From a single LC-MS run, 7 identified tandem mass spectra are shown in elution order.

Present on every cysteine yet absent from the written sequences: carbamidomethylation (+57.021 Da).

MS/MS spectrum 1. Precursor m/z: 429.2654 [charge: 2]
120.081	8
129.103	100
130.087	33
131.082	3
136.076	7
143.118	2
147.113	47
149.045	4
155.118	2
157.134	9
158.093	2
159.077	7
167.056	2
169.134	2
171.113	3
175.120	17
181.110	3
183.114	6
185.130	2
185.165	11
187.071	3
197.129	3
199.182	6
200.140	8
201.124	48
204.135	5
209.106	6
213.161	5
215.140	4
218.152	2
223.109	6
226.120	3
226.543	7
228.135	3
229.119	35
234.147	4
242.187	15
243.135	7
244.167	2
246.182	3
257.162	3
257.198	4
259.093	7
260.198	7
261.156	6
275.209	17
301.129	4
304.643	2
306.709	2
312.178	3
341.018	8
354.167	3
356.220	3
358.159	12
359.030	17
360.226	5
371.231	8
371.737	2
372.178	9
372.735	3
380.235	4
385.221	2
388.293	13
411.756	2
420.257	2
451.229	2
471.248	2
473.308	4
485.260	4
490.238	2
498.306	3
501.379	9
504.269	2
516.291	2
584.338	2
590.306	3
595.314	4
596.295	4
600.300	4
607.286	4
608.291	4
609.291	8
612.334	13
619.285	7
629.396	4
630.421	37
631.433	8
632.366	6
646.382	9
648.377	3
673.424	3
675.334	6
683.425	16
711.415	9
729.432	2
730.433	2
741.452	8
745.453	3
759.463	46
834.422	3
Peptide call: IRDLGGVK (high, 85%)
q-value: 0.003 | Observed mass: 856.516 Da | Order not fixed by the main ion series: I1-D3
What each peak is:
y(1)-H2O: 129.103
y(1)-NH3: 130.087
y(1): 147.113
y(2): 246.182
y(4): 360.226
b(3): 385.221
precursor-H2O++: 420.257
y(5): 473.308
b(4): 498.306
b(6)-NH3: 595.314
a(7): 683.425
b(7): 711.415

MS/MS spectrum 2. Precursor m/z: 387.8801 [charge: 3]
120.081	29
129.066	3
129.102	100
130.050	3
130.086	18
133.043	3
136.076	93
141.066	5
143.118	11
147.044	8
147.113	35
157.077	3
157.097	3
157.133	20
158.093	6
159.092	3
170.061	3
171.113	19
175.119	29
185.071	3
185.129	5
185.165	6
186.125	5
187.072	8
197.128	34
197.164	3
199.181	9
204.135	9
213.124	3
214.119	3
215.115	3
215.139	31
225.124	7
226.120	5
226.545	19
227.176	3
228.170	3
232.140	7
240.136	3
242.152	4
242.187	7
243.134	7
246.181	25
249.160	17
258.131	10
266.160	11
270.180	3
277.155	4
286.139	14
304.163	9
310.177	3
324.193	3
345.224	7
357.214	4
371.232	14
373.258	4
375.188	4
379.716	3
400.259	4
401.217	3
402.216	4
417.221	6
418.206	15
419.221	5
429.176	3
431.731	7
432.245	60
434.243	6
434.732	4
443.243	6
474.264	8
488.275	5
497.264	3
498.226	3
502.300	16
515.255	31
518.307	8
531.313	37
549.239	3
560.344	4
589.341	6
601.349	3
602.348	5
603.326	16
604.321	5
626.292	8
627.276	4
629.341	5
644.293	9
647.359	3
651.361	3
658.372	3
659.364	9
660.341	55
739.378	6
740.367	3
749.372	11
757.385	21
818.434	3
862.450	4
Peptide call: YIKLEPNER (very high, 99%)
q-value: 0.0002 | Observed mass: 1160.618 Da | Order not fixed by the main ion series: Y1-I2
What each peak is:
imm Y: 136.076
y(1)-NH3: 158.093
y(1): 175.119
a(2): 249.160
y(4)++: 258.131
b(2): 277.155
y(2): 304.163
b(5)++: 324.193
internal KLE: 371.232
y(3): 418.206
y(7)-H2O++: 434.243
y(7)-NH3++: 434.732
y(7)++: 443.243
y(4)-NH3: 498.226
y(4): 515.255
y(5)-H2O: 626.292
y(5)-NH3: 627.276
y(5): 644.293
y(6)-H2O: 739.378
y(6)-NH3: 740.367
y(6): 757.385

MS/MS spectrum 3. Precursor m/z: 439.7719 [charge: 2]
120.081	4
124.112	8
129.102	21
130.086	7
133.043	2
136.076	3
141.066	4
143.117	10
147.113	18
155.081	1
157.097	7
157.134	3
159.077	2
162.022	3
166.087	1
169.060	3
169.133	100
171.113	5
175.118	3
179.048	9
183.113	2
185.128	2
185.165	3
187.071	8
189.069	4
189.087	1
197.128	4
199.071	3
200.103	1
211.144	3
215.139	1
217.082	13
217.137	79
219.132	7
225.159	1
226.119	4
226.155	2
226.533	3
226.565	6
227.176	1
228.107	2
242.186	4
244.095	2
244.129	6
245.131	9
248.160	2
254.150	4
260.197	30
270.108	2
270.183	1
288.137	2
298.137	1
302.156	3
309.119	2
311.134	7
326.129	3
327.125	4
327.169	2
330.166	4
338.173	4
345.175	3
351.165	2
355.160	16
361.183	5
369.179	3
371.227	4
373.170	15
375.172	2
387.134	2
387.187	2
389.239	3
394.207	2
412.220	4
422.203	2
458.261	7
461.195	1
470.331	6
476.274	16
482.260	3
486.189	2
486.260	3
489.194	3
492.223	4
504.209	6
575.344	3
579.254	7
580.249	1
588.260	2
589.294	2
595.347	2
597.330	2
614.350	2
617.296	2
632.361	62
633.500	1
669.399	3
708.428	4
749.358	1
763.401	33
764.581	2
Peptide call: AVLLYATK (high, 90%)
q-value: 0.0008 | Observed mass: 877.529 Da | Order not fixed by the main ion series: A1-V2, Y5-A6
What each peak is:
y(1)-H2O: 129.102
y(1)-NH3: 130.086
imm Y: 136.076
a(2): 143.117
y(1): 147.113
b(2): 171.113
y(2): 248.160
y(4): 482.260
y(5): 595.347
y(6): 708.428
Probable co-eluting peptide: IMGVSEIK, 2+, precursor 438.75. Ions: b(2) 245.131, y(2) 260.197, y(3) 389.239, y(4) 476.274, y(5) 575.344, b(6) 617.296, y(6) 632.361, y(7) 763.401

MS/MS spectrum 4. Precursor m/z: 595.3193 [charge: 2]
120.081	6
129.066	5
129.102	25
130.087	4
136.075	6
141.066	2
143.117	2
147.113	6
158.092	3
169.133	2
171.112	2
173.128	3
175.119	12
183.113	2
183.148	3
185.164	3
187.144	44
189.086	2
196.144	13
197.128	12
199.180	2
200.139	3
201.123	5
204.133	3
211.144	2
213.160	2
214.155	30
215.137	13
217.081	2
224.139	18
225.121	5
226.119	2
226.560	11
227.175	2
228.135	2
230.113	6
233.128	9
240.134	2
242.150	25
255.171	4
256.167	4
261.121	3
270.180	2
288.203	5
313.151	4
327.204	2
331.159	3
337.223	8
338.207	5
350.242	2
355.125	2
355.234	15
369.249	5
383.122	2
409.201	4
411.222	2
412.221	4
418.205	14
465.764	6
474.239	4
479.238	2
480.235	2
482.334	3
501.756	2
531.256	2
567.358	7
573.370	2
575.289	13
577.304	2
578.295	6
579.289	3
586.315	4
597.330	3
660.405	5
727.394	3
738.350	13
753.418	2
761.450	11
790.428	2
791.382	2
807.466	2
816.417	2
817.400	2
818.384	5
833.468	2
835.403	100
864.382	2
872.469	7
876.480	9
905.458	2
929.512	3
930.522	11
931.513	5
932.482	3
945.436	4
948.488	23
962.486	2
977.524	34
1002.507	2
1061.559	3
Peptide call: QLLPYTNNAR (very high, 99%)
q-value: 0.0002 | Observed mass: 1188.624 Da | Order not fixed by the main ion series: Q1-L2, N7-A9
What each peak is:
imm Y: 136.075
y(1)-NH3: 158.092
y(1): 175.119
internal LP-CO: 183.148
internal LL-CO: 199.180
internal LP: 211.144
a(2): 214.155
b(2)-H2O: 224.139
b(2)-NH3: 225.121
internal LL: 227.175
internal PY-CO: 233.128
b(2): 242.150
internal PY: 261.121
b(3)-H2O: 337.223
b(3)-NH3: 338.207
b(3): 355.234
y(7)-H2O++: 409.201
y(7)++: 418.205
y(4): 474.239
y(5): 575.289
precursor-H2O++: 586.315
y(6): 738.350
y(7)-H2O: 817.400
y(7)-NH3: 818.384
y(7): 835.403
y(8): 948.488

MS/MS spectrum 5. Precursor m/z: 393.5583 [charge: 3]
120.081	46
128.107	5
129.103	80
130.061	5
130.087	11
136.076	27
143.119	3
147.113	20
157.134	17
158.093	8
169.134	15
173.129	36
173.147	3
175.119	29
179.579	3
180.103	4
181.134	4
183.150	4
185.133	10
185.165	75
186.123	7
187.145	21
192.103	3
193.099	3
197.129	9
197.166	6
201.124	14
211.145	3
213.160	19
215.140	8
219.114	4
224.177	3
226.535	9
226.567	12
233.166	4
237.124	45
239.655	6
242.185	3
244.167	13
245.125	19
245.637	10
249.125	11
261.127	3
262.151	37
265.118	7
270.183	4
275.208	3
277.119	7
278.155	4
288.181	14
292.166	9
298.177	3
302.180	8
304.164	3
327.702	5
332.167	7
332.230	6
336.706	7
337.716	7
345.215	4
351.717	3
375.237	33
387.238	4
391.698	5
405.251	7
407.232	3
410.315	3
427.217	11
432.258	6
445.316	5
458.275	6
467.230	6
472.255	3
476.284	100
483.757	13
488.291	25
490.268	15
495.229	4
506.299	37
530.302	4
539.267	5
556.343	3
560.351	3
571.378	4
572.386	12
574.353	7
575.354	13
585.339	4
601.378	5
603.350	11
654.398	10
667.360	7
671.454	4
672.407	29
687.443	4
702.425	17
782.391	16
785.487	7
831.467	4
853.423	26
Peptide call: LVLADKNFMK (very high, 99%)
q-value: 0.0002 | Observed mass: 1177.653 Da | Order not fixed by the main ion series: L1-V2, N7-F8
What each peak is:
imm F: 120.081
y(1)-H2O: 129.103
y(1)-NH3: 130.087
y(1): 147.113
a(2): 185.165
b(2): 213.160
y(2)-NH3: 261.127
y(2): 278.155
y(6)++: 391.698
y(7)++: 427.217
y(8)++: 483.757
y(4): 539.267
y(5): 667.360
y(6): 782.391
y(7): 853.423
Probable co-eluting peptide: TYKLPVTISR, 3+, precursor 393.24. Ions: y(1) 175.119, y(2) 262.151, b(2) 265.118, y(3) 375.237, y(4) 476.284, b(4) 506.299, y(5) 575.354, b(5) 603.350, y(6) 672.407, b(6) 702.425, y(7) 785.487

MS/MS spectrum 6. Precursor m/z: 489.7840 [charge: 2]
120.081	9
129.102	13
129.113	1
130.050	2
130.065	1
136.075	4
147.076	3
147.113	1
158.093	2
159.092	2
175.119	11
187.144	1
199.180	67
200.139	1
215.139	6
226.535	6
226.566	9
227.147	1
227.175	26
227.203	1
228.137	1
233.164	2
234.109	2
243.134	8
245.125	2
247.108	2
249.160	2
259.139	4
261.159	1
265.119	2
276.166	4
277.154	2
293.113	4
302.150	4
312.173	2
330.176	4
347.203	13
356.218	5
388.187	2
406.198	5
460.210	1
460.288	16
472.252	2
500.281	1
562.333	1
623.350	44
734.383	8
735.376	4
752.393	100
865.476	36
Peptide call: ILEYLATR (very high, 99%)
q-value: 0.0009 | Observed mass: 977.553 Da | Order not fixed by the main ion series: none
What each peak is:
imm R: 129.113
imm Y: 136.075
y(1)-NH3: 158.093
y(1): 175.119
a(2): 199.180
internal LE-CO: 215.139
b(2): 227.175
internal LE: 243.134
internal YL-CO: 249.160
y(2)-NH3: 259.139
internal EY-CO: 265.119
y(2): 276.166
internal YL: 277.154
internal EY: 293.113
y(3)-NH3: 330.176
y(3): 347.203
b(3): 356.218
internal LEY-H2O: 388.187
internal LEY: 406.198
y(4): 460.288
y(5): 623.350
y(6)-H2O: 734.383
y(6): 752.393
y(7): 865.476

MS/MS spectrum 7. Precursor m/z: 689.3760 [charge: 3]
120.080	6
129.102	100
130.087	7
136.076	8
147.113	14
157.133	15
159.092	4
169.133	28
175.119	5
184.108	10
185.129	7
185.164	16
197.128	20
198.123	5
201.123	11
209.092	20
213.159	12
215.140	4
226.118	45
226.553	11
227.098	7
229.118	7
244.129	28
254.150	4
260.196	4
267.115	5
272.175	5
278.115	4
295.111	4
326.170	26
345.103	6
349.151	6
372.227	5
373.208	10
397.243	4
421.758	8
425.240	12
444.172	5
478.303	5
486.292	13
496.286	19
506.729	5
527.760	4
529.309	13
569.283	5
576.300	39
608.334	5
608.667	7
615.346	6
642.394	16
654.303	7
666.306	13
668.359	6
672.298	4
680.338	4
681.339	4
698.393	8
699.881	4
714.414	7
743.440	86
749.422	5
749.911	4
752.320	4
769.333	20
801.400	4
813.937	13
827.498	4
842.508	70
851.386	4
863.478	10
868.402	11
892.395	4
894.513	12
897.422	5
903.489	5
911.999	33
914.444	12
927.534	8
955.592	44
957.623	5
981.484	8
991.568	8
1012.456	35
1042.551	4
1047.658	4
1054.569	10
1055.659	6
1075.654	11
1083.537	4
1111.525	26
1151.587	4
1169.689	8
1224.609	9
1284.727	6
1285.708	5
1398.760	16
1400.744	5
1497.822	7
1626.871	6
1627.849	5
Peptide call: DKPVEVNDDVLVTLRPEK (very high, 99%)
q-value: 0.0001 | Observed mass: 2065.106 Da | Order not fixed by the main ion series: D1-K2, P16-E17
What each peak is:
y(1)-H2O: 129.102
y(1)-NH3: 130.087
y(1): 147.113
internal PV-CO: 169.133
internal VL-CO: 185.164
internal PV: 197.128
internal VT: 201.123
internal VL: 213.159
internal TL: 215.140
b(2)-H2O: 226.118
internal VE: 229.118
b(2): 244.129
b(6)-NH3++: 326.170
internal NDD: 345.103
y(6)++: 372.227
y(3): 373.208
y(7)++: 421.758
internal PVEV: 425.240
internal VNDD: 444.172
y(8)++: 478.303
internal LRPE: 496.286
b(9)++: 506.729
y(4): 529.309
y(16)+++: 608.334
y(16)+++ isotope: 608.667
y(5): 642.394
b(6): 668.359
y(12)++: 699.881
y(6): 743.440
y(13)++: 749.422
y(14)++: 813.937
y(7): 842.508
y(15)++: 863.478
b(8): 897.422
y(16)-NH3++: 903.489
y(16)++: 911.999
y(8): 955.592
b(9): 1012.456
a(10): 1083.537
b(10): 1111.525
y(10): 1169.689
b(11): 1224.609
y(11): 1284.727
y(12): 1398.760
y(13): 1497.822
y(14): 1626.871

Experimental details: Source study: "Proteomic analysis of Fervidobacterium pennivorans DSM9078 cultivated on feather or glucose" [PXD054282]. The analysed material came from Fervidobacterium pennivorans DSM 9078. Experimental condition: strain: DSM 9078; genome: CP003260. Digestion was done with trypsin. The instrument was Orbitrap Exploris 480.